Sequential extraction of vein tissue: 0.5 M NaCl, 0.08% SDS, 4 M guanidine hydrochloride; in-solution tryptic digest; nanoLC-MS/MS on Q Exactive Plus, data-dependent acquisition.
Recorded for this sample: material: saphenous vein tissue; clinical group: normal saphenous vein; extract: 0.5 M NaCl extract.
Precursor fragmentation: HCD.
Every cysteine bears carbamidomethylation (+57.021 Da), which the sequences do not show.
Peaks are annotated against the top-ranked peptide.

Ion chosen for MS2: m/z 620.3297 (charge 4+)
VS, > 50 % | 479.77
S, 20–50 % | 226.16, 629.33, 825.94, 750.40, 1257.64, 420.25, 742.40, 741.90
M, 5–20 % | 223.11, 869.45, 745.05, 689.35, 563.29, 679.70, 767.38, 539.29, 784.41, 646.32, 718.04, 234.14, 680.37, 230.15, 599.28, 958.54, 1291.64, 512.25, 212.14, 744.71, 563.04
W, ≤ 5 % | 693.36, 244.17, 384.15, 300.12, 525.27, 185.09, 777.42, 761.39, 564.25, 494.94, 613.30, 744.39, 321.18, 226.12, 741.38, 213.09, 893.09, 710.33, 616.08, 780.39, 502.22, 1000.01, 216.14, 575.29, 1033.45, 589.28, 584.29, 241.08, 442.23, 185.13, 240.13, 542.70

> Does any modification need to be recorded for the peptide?
Modifications to report: none.

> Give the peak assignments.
[(185.09, "internal SP"), (212.14, "b2-H2O"), (213.09, "internal PD"), (216.14, "y2-H2O"), (226.16, "internal PK"), (230.15, "b2"), (234.14, "y2"), (300.12, "internal PSD"), (321.18, "y3"), (384.15, "internal PDGN"), (420.25, "y4"), (442.23, "b4"), (479.77, "y9++"), (494.94, "y14+++"), (512.25, "internal PDGNK"), (525.27, "internal PKPSD"), (563.04, "y22++++"), (599.28, "internal PDGNKS"), (613.30, "b6"), (616.08, "precursor-NH3++++"), (629.33, "y12++"), (679.70, "y20+++"), (689.35, "y7"), (718.04, "y21+++"), (741.90, "y14++"), (742.40, "y14++ 13C"), (750.40, "y22+++"), (777.42, "y15++"), (825.94, "y16++"), (869.45, "y17++"), (958.54, "y9"), (1257.64, "y12")]

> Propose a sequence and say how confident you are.
KTPDGNKSPAPKPSDLRPGDVSSK (very strong, 99%)